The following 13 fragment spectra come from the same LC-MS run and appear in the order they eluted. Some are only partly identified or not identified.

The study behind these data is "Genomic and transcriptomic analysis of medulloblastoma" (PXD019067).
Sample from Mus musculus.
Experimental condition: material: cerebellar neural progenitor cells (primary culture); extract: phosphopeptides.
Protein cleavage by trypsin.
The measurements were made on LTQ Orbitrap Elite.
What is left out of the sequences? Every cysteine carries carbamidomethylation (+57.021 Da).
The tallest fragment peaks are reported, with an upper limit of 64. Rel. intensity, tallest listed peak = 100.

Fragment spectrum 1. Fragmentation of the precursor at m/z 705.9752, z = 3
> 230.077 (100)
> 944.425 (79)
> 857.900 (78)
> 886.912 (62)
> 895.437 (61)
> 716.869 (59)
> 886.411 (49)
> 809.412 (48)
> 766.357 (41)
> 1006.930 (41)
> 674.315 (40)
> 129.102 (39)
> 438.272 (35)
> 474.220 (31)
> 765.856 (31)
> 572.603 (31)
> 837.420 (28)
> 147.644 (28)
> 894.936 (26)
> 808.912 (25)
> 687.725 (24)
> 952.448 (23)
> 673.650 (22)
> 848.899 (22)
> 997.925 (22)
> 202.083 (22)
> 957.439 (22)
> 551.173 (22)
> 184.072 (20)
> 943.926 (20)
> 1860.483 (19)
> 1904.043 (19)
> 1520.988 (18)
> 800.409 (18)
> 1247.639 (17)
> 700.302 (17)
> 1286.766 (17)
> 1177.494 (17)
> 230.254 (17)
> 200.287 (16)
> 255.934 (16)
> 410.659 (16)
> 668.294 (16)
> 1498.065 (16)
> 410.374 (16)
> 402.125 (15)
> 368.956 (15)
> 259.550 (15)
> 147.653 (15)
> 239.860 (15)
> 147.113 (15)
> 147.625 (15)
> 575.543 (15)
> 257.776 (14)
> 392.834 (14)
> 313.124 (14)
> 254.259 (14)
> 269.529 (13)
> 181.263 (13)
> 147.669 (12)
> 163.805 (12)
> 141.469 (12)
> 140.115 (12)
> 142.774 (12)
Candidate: NDDGPSGQTSESLKKS[Phospho]EEK (confidence 0.95)
Calculated mass: 2114.9005 Da; Error: +1.5 ppm; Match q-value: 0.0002
Explained peaks: 129.102 -> y_1-H2O, 147.113 -> y_1, 202.083 -> a_2, 230.077 -> b_2, 402.125 -> b_4, 474.220 -> y_4-H3PO4, 716.869 -> y_13-H3PO4(2+), 765.856 -> y_13(2+), 766.357 -> y_13(2+) M+1, 808.912 -> y_15-H3PO4(2+), 809.412 -> y_15-H3PO4(2+) M+1, 837.420 -> y_16-H3PO4(2+), 848.899 -> y_15-H2O(2+), 857.900 -> y_15(2+), 886.411 -> y_16(2+), 886.912 -> y_16(2+) M+1, 894.936 -> y_17-H3PO4(2+), 943.926 -> y_17(2+), 952.448 -> y_18-H3PO4(2+), 1247.639 -> y_11-H3PO4

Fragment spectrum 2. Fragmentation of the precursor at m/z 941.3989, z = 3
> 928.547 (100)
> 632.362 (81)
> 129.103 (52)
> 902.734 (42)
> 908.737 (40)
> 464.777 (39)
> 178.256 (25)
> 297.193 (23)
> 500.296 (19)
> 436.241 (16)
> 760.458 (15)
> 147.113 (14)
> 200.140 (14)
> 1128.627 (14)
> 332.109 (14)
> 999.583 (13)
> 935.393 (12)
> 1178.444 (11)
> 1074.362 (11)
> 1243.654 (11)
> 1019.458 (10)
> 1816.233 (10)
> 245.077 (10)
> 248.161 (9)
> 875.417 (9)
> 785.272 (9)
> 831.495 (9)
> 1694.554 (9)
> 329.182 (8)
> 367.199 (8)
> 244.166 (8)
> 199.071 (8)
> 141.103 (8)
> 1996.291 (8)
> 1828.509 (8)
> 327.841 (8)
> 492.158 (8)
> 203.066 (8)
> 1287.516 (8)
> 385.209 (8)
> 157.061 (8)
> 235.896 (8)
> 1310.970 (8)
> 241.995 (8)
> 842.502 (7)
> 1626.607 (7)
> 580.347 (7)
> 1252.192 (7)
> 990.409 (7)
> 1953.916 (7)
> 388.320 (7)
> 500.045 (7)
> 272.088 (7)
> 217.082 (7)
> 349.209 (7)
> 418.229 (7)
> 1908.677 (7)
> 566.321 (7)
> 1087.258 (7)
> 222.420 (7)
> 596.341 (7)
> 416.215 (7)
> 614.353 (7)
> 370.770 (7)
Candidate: KAESS[Phospho]SDSSDSDSSEDEAPAKPVSTTK (confidence 0.60); else KAESSS[Phospho]DSSDSDSSEDEAPAKPVSTTK (confidence 0.30); else KAES[Phospho]SSDSSDSDSSEDEAPAKPVSTTK (confidence 0.05)
Too few site-determining ions to place the modification firmly.
Explained peaks (best match): 129.103 -> y_1-H2O, 147.113 -> y_1, 199.071 -> internal ES-H2O, 200.140 -> b_2, 203.066 -> internal SD, 217.082 -> internal ES, 245.077 -> internal ED, 248.161 -> y_2, 297.193 -> internal PAK, 329.182 -> b_3, 332.109 -> internal SED, 349.209 -> y_3, 385.209 -> internal PVST, 416.215 -> b_4, 418.229 -> y_4-H2O, 436.241 -> y_4, 464.777 -> y_9(2+), 500.296 -> y_10(2+), 580.347 -> internal PAKPVS, 614.353 -> y_6-H2O, 632.362 -> y_6, 760.458 -> y_7, 785.272 -> b_7, 831.495 -> y_8, 908.737 -> prec-H3PO4(3+), 928.547 -> y_9, 935.393 -> prec-H2O(3+), 999.583 -> y_10, 1019.458 -> y_20(2+), 1074.362 -> b_10, 1128.627 -> y_11, 1178.444 -> b_12-H3PO4, 1243.654 -> y_12, 1694.554 -> b_16

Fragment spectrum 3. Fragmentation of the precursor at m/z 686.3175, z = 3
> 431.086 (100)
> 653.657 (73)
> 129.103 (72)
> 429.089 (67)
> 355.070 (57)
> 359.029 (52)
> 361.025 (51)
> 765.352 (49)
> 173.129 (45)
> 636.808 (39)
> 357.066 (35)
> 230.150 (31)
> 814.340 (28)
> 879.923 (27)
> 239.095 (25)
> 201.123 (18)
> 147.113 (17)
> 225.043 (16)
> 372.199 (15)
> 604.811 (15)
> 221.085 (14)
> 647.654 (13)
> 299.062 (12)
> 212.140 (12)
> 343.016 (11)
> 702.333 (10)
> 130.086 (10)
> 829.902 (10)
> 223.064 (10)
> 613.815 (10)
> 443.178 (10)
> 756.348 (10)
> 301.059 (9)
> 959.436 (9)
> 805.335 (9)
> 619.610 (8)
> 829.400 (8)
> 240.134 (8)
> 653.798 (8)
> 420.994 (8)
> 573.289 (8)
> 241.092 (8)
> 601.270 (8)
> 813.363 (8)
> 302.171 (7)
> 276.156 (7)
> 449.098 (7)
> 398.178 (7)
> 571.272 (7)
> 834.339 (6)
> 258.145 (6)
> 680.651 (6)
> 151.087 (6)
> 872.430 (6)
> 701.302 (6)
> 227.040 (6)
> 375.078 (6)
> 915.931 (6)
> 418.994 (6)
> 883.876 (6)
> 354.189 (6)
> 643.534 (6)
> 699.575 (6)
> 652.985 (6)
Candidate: SLTKPETDKEQES[Phospho]EVEK (confidence 0.99)
Calculated mass: 2055.9249 Da; Error: +2.8 ppm; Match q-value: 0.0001
Explained peaks: 129.103 -> y_1-H2O, 130.086 -> y_1-NH3, 147.113 -> y_1, 173.129 -> a_2, 201.123 -> b_2, 258.145 -> y_2-H2O, 276.156 -> y_2, 302.171 -> b_3, 443.178 -> internal PETD, 571.272 -> internal PETDK, 573.289 -> y_5-H3PO4, 619.610 -> y_15(3+), 653.657 -> prec-H3PO4(3+), 702.333 -> y_6-H3PO4, 765.352 -> y_13-H3PO4(2+), 805.335 -> y_13-H2O(2+), 814.340 -> y_13(2+), 829.400 -> y_14-H3PO4(2+), 829.902 -> y_14-H3PO4(2+) M+1, 872.430 -> b_8, 879.923 -> y_15-H3PO4(2+), 959.436 -> y_8-H3PO4

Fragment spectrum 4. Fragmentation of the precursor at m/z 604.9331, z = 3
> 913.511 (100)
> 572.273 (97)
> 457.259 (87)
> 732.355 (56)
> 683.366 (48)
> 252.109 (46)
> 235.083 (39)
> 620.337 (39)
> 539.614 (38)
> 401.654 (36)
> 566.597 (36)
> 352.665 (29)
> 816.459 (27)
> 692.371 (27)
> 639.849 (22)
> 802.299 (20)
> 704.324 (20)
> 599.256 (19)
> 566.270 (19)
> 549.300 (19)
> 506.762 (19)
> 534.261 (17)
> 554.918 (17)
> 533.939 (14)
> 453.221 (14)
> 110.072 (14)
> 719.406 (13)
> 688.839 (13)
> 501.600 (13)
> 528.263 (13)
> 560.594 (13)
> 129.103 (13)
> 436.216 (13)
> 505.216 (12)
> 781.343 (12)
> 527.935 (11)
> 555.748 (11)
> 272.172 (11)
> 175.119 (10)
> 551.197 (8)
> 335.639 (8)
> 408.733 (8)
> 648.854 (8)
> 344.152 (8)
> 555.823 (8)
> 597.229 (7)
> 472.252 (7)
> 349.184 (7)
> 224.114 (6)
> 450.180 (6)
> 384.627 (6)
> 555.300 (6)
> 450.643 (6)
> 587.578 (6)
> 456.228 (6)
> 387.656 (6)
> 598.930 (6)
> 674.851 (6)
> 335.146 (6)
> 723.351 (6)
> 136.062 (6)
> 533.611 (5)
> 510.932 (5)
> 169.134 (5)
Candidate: NHS[Phospho]GS[Phospho]RTPPVALSSSR (confidence 0.55); else NHSGS[Phospho]RT[Phospho]PPVALSSSR (confidence 0.25); else NHS[Phospho]GSRT[Phospho]PPVALSSSR (confidence 0.20)
Too few site-determining ions to place the modification firmly.
Explained peaks (best match): 110.072 -> Imm-H, 175.119 -> y_1, 224.114 -> a_2, 235.083 -> b_2-NH3, 252.109 -> b_2, 349.184 -> y_3, 401.654 -> b_7-H3PO4(2+), 408.733 -> y_8(2+), 436.216 -> y_4, 450.180 -> b_8-H3PO4(2+), 450.643 -> b_7(2+), 457.259 -> y_9(2+), 549.300 -> y_5, 572.273 -> prec-H3PO4(3+), 597.229 -> b_10(2+), 598.930 -> prec-H2O(3+), 599.256 -> prec-NH3(3+), 620.337 -> y_6, 648.854 -> y_13-H3PO4(2+), 688.839 -> y_13-H2O(2+), 719.406 -> y_7, 732.355 -> y_14-H3PO4(2+), 781.343 -> y_14(2+), 802.299 -> b_7-H3PO4, 816.459 -> y_8, 913.511 -> y_9

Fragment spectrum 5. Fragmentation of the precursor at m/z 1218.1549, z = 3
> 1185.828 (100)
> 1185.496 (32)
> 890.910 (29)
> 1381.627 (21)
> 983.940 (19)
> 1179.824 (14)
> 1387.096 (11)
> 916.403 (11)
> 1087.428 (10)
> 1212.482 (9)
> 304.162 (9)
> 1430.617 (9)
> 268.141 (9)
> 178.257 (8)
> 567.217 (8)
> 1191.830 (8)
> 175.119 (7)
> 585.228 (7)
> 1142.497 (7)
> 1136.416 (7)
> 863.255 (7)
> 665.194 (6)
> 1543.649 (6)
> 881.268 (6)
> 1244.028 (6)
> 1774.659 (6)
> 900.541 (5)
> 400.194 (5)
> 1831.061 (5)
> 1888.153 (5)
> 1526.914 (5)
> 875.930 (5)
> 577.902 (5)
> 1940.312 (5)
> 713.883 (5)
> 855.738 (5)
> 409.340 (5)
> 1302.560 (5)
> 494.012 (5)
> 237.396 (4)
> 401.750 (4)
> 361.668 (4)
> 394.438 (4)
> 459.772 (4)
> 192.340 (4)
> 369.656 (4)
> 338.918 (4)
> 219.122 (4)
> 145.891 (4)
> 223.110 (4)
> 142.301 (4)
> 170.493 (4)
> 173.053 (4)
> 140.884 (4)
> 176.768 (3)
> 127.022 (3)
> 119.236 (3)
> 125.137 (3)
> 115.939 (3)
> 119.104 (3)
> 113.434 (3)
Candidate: [Gln->pyro-Glu]-QRS[Phospho]DDESPSTSSGSSDADQRDPAAPEPEEQEER (confidence 0.45); else [Gln->pyro-Glu]-QRSDDES[Phospho]PSTSSGSSDADQRDPAAPEPEEQEER (confidence 0.45)
Too few site-determining ions to place the modification firmly.
Explained peaks (best match): 175.119 -> y_1, 268.141 -> b_2, 304.162 -> y_2, 400.194 -> internal DQR, 567.217 -> b_5-H3PO4, 665.194 -> b_5, 863.255 -> b_7-H2O, 881.268 -> b_7, 890.910 -> y_15(2+), 916.403 -> y_7, 983.940 -> y_17(2+), 1087.428 -> b_21-H3PO4(2+), 1136.416 -> b_21(2+), 1142.497 -> y_9, 1185.496 -> prec-H3PO4(3+), 1185.828 -> prec-H3PO4(3+) M+1, 1212.482 -> prec-NH3(3+), 1244.028 -> y_23(2+), 1381.627 -> y_12, 1774.659 -> b_18-H3PO4

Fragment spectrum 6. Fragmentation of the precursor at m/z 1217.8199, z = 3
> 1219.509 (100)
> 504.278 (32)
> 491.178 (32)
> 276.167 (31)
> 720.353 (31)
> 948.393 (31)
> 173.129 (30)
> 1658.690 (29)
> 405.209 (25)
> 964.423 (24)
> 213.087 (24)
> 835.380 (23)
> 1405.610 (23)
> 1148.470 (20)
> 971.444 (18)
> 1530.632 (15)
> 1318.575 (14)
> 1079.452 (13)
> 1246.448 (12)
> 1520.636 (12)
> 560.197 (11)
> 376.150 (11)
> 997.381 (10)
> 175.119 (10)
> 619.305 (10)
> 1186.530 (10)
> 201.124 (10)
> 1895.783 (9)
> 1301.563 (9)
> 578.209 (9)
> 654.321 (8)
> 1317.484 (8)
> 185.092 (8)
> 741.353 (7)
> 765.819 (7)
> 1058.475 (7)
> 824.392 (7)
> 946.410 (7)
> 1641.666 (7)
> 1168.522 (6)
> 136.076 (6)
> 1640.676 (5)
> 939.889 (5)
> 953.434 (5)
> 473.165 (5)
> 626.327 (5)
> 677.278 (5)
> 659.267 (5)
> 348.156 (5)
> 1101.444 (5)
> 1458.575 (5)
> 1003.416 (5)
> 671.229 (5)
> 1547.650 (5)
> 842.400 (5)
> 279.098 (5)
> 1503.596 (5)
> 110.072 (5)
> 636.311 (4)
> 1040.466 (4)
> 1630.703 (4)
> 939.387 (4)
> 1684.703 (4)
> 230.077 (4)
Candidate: TVSTQHSTESQDNDQPDYDSVAS[Phospho]DEDTDVETR (confidence 0.99)
Calculated mass: 3650.4289 Da; Error: +2.4 ppm; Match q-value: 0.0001
Explained peaks: 110.072 -> Imm-H, 136.076 -> Imm-Y, 173.129 -> a_2, 175.119 -> y_1, 185.092 -> internal PD-CO, 201.124 -> b_2, 213.087 -> internal PD, 230.077 -> internal DN, 276.167 -> y_2, 279.098 -> internal DY, 376.150 -> internal PDY, 405.209 -> y_3, 473.165 -> internal QDND, 491.178 -> internal PDYD, 504.278 -> y_4, 578.209 -> internal PDYDS, 619.305 -> y_5, 626.327 -> a_6, 636.311 -> b_6-H2O, 654.321 -> b_6, 677.278 -> internal PDYDSV, 720.353 -> y_6, 741.353 -> b_7, 765.819 -> b_14(2+), 824.392 -> b_8-H2O, 835.380 -> y_7, 842.400 -> b_8, 946.410 -> y_8-H2O, 948.393 -> y_17-H3PO4(2+), 953.434 -> b_9-H2O, 964.423 -> y_8, 971.444 -> b_9, 997.381 -> y_17(2+), 1040.466 -> b_10-H2O, 1058.475 -> b_10, 1079.452 -> y_9, 1148.470 -> y_10-H3PO4, 1168.522 -> b_11-H2O, 1186.530 -> b_11, 1219.509 -> y_11-H3PO4, 1246.448 -> y_10, 1301.563 -> b_12, 1317.484 -> y_11, 1318.575 -> y_12-H3PO4, 1405.610 -> y_13-H3PO4, 1503.596 -> y_13, 1520.636 -> y_14-H3PO4, 1530.632 -> b_14, 1630.703 -> a_15, 1640.676 -> b_15-H2O, 1641.666 -> b_15-NH3, 1658.690 -> b_15, 1895.783 -> y_17-H3PO4

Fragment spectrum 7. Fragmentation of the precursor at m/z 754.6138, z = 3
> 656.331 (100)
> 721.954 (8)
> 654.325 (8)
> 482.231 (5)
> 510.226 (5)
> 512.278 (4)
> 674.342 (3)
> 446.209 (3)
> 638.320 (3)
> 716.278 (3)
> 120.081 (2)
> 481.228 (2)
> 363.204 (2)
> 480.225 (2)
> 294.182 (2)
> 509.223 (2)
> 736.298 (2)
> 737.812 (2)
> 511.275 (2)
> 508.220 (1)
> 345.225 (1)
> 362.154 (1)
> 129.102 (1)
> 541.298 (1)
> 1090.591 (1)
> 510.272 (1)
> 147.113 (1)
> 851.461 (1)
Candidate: [Acetyl]-SNGY[Phospho]EDHMAEDCRDDIGR (confidence 0.35); else [Acetyl]-S[Phospho]NGYEDHMAEDCRDDIGR (confidence 0.25)
Too few site-determining ions to place the modification firmly.
Explained peaks (best match): 345.225 -> y_3, 446.209 -> y_7(2+), 721.954 -> prec-H3PO4(3+), 737.812 -> y_12(2+)

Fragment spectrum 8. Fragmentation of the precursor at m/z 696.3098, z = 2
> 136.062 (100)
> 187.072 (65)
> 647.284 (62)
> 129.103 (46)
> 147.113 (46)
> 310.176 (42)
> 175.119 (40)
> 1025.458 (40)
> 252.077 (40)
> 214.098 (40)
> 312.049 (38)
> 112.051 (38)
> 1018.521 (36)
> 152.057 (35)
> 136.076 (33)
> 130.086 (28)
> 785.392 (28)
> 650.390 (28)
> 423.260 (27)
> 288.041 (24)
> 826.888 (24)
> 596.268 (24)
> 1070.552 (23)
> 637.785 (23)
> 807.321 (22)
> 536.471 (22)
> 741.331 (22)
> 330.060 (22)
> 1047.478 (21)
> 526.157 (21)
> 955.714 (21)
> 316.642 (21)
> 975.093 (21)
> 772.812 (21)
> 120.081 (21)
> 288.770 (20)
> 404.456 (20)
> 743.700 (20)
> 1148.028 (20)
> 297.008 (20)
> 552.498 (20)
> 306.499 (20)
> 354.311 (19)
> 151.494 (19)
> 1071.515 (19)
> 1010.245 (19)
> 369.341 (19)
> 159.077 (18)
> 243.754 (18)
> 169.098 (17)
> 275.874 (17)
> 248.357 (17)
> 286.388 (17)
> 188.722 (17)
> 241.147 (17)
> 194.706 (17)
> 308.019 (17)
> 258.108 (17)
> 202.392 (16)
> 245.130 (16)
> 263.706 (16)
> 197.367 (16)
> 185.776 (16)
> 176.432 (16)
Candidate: ADASS[Phospho]TENILYK (confidence 0.85); else ADASST[Phospho]ENILYK (confidence 0.10)
Too few site-determining ions to place the modification firmly.
Calculated mass: 1390.6017 Da; Error: +2.4 ppm; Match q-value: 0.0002
Explained peaks (best match): 129.103 -> y_1-H2O, 130.086 -> y_1-NH3, 136.076 -> Imm-Y, 147.113 -> y_1, 159.077 -> a_2, 187.072 -> b_2, 258.108 -> b_3, 310.176 -> y_2, 423.260 -> y_3, 650.390 -> y_5, 1047.478 -> y_8

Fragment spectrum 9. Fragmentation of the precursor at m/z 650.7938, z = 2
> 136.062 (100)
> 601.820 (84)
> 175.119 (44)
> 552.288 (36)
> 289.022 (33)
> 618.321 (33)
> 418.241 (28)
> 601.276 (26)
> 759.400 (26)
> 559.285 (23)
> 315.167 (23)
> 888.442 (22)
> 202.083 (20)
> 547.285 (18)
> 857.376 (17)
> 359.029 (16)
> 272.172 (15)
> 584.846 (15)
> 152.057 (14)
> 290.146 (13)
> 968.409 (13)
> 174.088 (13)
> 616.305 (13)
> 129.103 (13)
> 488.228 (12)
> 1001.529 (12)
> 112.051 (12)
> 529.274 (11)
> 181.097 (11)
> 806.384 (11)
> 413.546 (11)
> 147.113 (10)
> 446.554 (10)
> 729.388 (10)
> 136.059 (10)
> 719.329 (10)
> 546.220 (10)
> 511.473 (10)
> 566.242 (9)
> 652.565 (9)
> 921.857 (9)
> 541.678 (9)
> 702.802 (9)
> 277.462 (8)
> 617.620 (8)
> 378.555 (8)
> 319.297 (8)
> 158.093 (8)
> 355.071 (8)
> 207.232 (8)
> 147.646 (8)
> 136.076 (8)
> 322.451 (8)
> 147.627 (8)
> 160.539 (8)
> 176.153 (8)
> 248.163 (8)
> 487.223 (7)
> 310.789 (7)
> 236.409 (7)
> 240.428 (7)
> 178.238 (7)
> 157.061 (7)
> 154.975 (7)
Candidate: NSLESIS[Phospho]SIDR (confidence 0.65); else NSLESISS[Phospho]IDR (confidence 0.30)
Too few site-determining ions to place the modification firmly.
Explained peaks (best match): 158.093 -> y_1-NH3, 174.088 -> a_2, 175.119 -> y_1, 202.083 -> b_2, 290.146 -> y_2, 315.167 -> b_3, 559.285 -> y_5-H3PO4, 759.400 -> y_7-H3PO4, 857.376 -> y_7, 888.442 -> y_8-H3PO4, 968.409 -> y_8-H2O, 1001.529 -> y_9-H3PO4

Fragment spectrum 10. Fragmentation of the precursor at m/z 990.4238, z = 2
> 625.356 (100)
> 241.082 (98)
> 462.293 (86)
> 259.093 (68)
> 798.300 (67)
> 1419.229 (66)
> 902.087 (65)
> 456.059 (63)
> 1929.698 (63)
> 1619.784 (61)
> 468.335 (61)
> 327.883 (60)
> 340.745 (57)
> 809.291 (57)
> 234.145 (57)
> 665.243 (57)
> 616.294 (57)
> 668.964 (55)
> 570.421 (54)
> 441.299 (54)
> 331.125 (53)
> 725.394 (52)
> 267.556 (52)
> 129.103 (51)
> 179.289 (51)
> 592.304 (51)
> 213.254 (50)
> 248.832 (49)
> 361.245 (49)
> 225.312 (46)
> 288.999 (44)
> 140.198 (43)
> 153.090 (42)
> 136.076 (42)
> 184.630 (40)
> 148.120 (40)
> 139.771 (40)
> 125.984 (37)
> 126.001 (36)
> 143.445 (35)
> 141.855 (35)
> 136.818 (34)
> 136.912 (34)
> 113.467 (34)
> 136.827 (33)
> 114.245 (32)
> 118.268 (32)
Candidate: EEELNDS[Phospho]SEELYTTIK (confidence 0.50); else EEELNDSS[Phospho]EELYTTIK (confidence 0.40)
Too few site-determining ions to place the modification firmly.
Explained peaks (best match): 129.103 -> y_1-H2O, 136.076 -> Imm-Y, 241.082 -> b_2-H2O, 259.093 -> b_2, 361.245 -> y_3, 462.293 -> y_4, 625.356 -> y_5

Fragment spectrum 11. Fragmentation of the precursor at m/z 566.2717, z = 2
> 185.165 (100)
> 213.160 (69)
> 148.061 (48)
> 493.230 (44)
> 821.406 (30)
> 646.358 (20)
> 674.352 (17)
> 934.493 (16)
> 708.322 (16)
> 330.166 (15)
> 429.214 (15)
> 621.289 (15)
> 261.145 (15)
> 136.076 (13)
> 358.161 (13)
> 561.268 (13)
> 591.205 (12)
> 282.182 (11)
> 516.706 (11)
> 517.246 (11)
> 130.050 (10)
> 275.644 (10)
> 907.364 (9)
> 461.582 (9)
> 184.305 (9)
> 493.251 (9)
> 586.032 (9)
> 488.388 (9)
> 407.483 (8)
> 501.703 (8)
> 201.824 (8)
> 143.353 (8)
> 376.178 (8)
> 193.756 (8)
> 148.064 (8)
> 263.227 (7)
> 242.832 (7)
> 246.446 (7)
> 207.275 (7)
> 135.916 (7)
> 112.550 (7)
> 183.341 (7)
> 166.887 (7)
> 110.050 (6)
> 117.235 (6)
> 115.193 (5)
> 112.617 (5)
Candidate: VLLSQYS[Phospho]LE (confidence 0.80); else VLLS[Phospho]QYSLE (confidence 0.15)
Too few site-determining ions to place the modification firmly.
Explained peaks (best match): 130.050 -> y_1-H2O, 136.076 -> Imm-Y, 148.061 -> y_1, 185.165 -> a_2, 213.160 -> b_2, 261.145 -> y_2, 330.166 -> y_3-H3PO4, 493.230 -> y_4-H3PO4, 591.205 -> y_4, 621.289 -> y_5-H3PO4, 708.322 -> y_6-H3PO4, 821.406 -> y_7-H3PO4, 934.493 -> y_8-H3PO4

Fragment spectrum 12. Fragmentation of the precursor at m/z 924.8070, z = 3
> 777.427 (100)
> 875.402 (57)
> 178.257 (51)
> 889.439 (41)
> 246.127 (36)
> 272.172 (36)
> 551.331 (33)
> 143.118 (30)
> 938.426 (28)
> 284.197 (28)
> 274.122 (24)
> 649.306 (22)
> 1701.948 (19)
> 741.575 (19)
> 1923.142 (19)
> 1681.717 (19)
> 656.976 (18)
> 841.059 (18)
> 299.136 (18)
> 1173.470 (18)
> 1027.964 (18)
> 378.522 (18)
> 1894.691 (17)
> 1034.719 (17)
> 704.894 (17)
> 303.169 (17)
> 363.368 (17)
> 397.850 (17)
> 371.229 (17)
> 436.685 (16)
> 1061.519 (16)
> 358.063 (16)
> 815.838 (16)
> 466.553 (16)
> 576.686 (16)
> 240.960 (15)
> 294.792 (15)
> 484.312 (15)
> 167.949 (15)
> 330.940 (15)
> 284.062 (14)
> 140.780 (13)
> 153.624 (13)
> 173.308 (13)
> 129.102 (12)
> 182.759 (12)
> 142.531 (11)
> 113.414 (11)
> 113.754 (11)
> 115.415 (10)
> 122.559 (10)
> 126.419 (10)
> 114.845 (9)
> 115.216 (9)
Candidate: GILISPAKS[Phospho]PPIDLTQSVPEPLS[Phospho]PR (confidence 0.55); else GILISPAKSPPIDLT[Phospho]QSVPEPLS[Phospho]PR (confidence 0.15); else GILIS[Phospho]PAKSPPIDLTQSVPEPLS[Phospho]PR (confidence 0.10); else GILISPAKSPPIDLTQS[Phospho]VPEPLS[Phospho]PR (confidence 0.10)
Too few site-determining ions to place the modification firmly.
Explained peaks (best match): 143.118 -> a_2, 272.172 -> y_2, 284.197 -> b_3, 484.312 -> b_5, 551.331 -> y_5-H3PO4, 649.306 -> y_5, 777.427 -> y_7-H3PO4, 875.402 -> y_7

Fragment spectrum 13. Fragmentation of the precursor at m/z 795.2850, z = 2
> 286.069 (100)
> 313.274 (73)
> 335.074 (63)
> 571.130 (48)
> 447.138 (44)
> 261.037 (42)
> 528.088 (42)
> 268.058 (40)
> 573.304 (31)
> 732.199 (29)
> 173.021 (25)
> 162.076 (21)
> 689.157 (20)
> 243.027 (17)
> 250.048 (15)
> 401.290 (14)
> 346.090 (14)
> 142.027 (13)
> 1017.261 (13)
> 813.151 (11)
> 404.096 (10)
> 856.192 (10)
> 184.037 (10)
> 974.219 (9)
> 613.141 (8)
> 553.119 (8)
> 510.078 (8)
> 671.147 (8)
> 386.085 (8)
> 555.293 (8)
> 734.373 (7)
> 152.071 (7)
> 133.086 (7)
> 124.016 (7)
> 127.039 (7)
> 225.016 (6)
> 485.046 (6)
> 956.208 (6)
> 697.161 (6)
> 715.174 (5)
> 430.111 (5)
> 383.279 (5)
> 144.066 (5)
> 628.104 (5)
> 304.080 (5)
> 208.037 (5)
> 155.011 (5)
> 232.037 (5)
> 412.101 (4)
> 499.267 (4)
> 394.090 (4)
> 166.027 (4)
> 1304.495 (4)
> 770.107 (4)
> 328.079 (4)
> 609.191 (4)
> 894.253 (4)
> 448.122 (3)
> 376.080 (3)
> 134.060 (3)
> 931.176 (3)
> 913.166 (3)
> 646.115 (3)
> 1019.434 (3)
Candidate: QM[Oxidation]NDEKT[Phospho]AADY[Phospho]K (confidence 0.60)
Explained peaks: none made